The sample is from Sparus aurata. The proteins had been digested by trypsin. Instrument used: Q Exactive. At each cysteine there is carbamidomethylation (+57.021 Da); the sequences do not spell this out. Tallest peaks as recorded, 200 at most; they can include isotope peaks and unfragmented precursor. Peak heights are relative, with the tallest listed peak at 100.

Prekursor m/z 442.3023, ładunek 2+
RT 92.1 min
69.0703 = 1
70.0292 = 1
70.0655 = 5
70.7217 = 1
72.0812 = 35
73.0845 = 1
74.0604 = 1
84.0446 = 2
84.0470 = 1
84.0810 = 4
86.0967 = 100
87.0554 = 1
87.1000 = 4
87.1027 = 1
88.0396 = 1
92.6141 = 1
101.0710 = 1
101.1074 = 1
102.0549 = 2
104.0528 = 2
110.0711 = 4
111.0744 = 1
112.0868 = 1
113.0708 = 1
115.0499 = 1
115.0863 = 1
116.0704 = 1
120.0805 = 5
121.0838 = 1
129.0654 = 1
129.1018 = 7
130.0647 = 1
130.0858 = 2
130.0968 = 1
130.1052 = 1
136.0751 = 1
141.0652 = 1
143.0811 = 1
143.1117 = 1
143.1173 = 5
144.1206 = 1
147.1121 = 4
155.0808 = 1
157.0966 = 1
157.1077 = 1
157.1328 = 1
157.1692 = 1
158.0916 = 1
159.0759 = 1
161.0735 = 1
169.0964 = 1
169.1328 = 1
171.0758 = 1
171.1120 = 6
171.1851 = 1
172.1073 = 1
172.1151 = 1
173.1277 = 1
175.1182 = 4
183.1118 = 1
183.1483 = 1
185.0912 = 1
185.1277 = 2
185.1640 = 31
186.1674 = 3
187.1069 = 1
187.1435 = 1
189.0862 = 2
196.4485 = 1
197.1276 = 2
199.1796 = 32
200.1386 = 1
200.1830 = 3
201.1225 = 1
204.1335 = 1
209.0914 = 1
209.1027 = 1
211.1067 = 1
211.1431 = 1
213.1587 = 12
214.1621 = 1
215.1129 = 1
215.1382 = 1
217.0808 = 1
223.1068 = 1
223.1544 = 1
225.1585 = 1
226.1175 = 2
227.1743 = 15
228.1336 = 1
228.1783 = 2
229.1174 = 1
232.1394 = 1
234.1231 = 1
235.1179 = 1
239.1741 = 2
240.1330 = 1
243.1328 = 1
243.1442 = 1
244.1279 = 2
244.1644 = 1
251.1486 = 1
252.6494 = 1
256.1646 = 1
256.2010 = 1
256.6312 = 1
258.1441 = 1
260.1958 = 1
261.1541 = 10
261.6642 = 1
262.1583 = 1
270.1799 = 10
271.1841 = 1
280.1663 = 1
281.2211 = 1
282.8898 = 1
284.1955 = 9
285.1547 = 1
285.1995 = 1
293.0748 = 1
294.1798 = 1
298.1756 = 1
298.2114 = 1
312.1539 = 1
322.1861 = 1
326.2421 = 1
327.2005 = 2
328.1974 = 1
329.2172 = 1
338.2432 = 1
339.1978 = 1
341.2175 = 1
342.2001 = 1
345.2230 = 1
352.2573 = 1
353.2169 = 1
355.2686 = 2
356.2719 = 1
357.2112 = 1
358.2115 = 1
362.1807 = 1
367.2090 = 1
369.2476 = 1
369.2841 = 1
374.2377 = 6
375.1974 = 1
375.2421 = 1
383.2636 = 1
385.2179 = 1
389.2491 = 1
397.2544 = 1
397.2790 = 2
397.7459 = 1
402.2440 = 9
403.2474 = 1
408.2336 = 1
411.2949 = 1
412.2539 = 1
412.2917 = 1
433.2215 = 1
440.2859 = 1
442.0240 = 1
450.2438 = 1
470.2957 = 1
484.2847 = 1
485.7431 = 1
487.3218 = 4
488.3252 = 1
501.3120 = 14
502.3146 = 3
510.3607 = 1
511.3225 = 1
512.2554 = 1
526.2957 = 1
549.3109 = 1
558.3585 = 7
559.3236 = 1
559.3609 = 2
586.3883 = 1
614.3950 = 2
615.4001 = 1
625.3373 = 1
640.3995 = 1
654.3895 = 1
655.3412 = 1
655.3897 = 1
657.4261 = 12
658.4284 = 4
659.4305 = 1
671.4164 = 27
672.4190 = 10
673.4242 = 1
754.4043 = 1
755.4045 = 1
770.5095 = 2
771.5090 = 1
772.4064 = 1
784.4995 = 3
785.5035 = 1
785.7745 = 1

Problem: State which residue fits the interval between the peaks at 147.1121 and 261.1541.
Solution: With a residue mass of 114.0429, asparagine (N) matches the gap of 114.0420.

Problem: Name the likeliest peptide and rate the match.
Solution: LLVALLNK (99%)

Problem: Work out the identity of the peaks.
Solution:
147.1121 y1
261.1541 y2
374.2377 y3
487.3218 y4
244.1644 y4 2+
558.3585 y5
657.4261 y6
329.2172 y6 2+
770.5095 y7
227.1743 b2
326.2421 b3
397.2790 b4
510.3607 b5
129.1018 y1-H2O
130.0858 y1-NH3
243.1442 y2-H2O
244.1279 y2-NH3
357.2112 y3-NH3
470.2957 y4-NH3
640.3995 y6-NH3
199.1796 a2
369.2841 a4
143.1173 int VA-CO
157.1328 int AL-CO
171.1120 int VA
185.1277 int AL
185.1640 int LV-CO
200.1386 int LN-CO
213.1587 int LV
228.1336 int LN
284.1955 int LVA
298.2114 int ALL
341.2175 int LLN
412.2539 int ALLN
72.0812 imm(V)
84.0810 imm(K-NH3)
86.0967 imm(L/I)
87.0554 imm(N)
101.1074 imm(K)
73.0845 imm(V) 13C
87.1000 imm(L/I) 13C
144.1206 int VA-CO 13C
172.1151 int VA 13C
186.1674 int LV-CO 13C
200.1830 a2 13C
214.1621 int LV 13C
228.1783 b2 13C
262.1583 y2 13C
285.1995 int LVA 13C
358.2115 y3-NH3 13C
375.2421 y3 13C
488.3252 y4 13C
559.3609 y5 13C
658.4284 y6 13C
659.4305 y6 13C2
771.5090 y7 13C

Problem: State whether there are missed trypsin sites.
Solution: It has none.

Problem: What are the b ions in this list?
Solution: b2, b3, b4 and b5.

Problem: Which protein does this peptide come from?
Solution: Annexin (anxa14, A0A671VSA4), residues 160 to 167.

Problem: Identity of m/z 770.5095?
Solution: m/z: 770.5095 | Ion: y7 | Description: the last 7 residues (LVALLNK), charge 1+